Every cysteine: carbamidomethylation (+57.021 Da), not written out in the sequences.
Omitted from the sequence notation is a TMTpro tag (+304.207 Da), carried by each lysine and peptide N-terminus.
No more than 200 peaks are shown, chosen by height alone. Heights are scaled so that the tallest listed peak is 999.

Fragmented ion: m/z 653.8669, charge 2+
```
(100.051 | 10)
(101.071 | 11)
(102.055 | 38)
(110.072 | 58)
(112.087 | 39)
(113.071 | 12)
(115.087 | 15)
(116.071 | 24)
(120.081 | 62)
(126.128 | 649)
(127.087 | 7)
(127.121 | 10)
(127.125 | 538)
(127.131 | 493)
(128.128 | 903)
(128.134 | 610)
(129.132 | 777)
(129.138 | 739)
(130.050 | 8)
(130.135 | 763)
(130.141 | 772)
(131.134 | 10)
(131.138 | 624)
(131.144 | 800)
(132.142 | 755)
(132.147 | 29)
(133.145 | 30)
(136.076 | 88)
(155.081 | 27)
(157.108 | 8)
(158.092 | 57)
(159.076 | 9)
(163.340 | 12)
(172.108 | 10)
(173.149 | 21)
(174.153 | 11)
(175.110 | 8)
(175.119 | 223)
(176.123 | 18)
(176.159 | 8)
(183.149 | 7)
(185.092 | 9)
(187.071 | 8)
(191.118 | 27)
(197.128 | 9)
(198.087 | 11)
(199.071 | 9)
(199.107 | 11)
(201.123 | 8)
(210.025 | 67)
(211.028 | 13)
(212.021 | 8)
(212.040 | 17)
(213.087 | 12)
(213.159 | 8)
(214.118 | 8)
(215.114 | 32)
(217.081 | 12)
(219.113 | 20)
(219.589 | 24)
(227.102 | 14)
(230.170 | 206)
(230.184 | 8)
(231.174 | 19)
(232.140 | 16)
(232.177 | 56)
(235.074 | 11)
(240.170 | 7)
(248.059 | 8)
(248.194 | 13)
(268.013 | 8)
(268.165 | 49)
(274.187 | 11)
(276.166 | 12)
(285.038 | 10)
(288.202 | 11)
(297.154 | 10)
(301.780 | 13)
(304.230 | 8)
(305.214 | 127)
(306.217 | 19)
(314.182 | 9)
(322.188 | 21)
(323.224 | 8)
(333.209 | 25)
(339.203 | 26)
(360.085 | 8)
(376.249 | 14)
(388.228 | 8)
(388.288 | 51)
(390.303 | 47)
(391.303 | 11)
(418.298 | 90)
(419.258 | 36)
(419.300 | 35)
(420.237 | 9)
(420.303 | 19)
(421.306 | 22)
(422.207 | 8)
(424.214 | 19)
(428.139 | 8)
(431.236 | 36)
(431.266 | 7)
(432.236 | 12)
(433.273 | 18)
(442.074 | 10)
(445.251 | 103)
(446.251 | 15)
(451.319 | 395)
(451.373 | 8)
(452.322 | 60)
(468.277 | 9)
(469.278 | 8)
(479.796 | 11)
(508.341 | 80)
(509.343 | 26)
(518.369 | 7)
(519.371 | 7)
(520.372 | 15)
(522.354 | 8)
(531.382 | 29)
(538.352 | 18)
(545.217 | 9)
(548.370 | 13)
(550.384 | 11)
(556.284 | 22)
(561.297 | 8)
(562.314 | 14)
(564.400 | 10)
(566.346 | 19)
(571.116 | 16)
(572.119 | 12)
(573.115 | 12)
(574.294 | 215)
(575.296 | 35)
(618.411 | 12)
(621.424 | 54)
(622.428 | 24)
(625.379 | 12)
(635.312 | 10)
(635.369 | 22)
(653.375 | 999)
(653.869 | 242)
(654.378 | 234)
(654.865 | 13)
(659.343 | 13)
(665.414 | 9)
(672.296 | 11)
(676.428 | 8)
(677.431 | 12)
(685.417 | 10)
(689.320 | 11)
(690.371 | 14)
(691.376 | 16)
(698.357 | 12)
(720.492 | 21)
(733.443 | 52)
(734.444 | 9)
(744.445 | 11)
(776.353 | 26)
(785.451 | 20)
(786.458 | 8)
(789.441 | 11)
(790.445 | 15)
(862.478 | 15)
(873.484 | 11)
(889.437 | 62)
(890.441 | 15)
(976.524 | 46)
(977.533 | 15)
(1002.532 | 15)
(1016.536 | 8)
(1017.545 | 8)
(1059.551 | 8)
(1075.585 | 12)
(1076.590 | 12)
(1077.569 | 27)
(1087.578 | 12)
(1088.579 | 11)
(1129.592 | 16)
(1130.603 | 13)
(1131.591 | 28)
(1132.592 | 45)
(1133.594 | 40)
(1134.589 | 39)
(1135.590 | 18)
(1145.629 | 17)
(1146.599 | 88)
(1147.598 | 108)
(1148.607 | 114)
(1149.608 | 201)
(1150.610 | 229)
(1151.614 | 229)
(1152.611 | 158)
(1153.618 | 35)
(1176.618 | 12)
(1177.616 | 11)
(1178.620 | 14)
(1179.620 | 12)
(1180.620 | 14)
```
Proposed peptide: IISDEGGVGR
Confidence in the match: confident
PTMs: only the fixed ones | Chemical formula: C49[13C]7H96N14[15N]2O19 | Monoisotopic mass: 1305.7213 Da | Mass error: -1.6 ppm | Share of listed intensity explained: 66% | Bond coverage: 9 of 9 | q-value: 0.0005 | Neutral mass: 1305.719 Da
Ions assigned:
128.128	reporter
131.144	reporter
129.132	reporter
130.141	reporter
130.135	reporter
132.142	reporter
129.138	reporter
126.128	reporter
131.138	reporter
128.134	reporter
127.125	reporter
127.131	reporter
653.869	prec++
175.119	y1
574.294	y6
305.214	tag ion
445.251	y5
418.298	b1
889.437	y9
158.092	y1-NH3
733.443	b4
390.303	a1
976.524	b7
112.087	R-NH3 immonium
102.055	E immonium
575.296	y6 isotope
419.300	b1 isotope
215.114	y2-NH3
133.145	reporter
531.382	b2
132.147	reporter
776.353	y8
556.284	y6-H2O
420.303	b1 2nd isotope
306.217	tag ion isotope
176.123	y1 isotope
232.140	y2
862.478	b5
446.251	y5 isotope
890.441	y9 isotope
977.533	b7 isotope
618.411	b3
1076.590	b8 isotope
1075.585	b8
391.303	a1 isotope
672.296	y7-NH3
689.320	y7
127.121	reporter
131.134	reporter
314.182	y3-NH3
734.444	b4 isotope
157.108	y1-H2O
388.228	y4
214.118	internal-GGV

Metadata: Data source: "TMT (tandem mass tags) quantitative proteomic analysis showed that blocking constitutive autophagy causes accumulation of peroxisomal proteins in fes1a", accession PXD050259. Origin (species): Arabidopsis thaliana. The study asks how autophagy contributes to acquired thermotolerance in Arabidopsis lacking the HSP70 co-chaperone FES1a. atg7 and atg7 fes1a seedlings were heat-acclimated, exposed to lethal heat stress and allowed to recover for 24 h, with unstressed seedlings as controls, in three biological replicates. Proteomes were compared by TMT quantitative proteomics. The sample: material: seedlings; medium: MS solid medium. Enzymatic digestion was performed using trypsin. Fragmentation was carried out by HCD, with Q Exactive HF as the instrument.